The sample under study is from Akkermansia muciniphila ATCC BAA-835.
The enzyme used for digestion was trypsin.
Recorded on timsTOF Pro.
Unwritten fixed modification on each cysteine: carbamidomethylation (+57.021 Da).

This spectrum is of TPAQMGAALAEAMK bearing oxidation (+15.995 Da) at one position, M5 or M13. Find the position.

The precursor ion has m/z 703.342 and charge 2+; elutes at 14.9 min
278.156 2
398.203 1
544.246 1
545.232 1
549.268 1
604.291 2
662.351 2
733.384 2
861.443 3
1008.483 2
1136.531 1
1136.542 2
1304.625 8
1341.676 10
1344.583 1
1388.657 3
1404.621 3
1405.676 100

ion(s): y2 at 278.156, y7 at 733.384 and y9 at 861.443 | fits: M5 | does not fit: M13. Site: M5. Peptide: TPAQM(+15.99)GAALAEAMK.

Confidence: 99%
Ions assigned: {"y2": 278.156, "b4": 398.203, "b5": 545.232, "y5": 549.268, "y12(2+)": 604.291, "y6": 662.351, "y7": 733.384, "y9": 861.443, "y10": 1008.483, "y11": 1136.542, "y13": 1304.625, "prec": 1405.676}